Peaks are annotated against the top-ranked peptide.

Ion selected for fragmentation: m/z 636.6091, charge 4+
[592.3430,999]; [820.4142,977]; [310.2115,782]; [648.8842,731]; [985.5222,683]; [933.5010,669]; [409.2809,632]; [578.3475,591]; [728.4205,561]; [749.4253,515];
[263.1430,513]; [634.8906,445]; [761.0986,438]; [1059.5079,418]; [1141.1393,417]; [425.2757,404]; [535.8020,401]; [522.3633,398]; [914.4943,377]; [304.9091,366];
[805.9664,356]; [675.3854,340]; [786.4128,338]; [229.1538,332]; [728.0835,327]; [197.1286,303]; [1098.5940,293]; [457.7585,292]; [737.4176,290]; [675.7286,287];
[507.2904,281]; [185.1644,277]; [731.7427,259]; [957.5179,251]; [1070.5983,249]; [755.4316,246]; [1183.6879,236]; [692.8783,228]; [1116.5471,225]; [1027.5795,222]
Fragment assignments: y2 +ML 263.1430 | y7 820.4142 | y8 +I 933.5010 | y14 2+ 737.4176 | b7 786.4128 | b8 2+ +K 457.7585 | b9 2+ +V 507.2904 | b10 +G 1070.5983 | b10 2+ 535.8020 | b11 +I 1183.6879 | b11 2+ 592.3430 | b12 2+ +I 648.8842 | b15 2+ +GSG 749.4253 | b16 2+ +L 805.9664 | b20 3+ 675.3854 | b22 2+ +WA 1141.1393 | b22 3+ 761.0986 | y14-H2O 2+ 728.4205
Matches: {"(+42.01)-ASKARTEKVGIIGSGLIGRSWAML": "very likely, 85%", "another sequence or form": "long shot, 15%"}
Modified residues: acetylation on the N-terminus
Elemental formula: C112H191N33O32S
Error: +0.8 ppm
Share of listed intensity explained: 51%
Bond coverage: 11 of 23
Protein match: Lambda-crystallin (HERILL_LOCUS1102, A0A7R8YPV7)
Position in protein: 2-25
Species: Hermetia illucens
Measured neutral mass: 2542.407 Da
Stretches of unproven order: A1-E7, G13-G15, G18-S20, W21-A22, M23-L24

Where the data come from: The sample was prepared from Hermetia illucens. Experimental condition: material: whole larvae; time: fifth-instar larvae, 24 h after challenge; treatment: untreated control; extract: 8 M urea lysate, ultrafiltration filtrate (peptides). Keep in mind that nobody digested this sample with a protease before measuring it. Instrument: Q Exactive HF-X, HCD.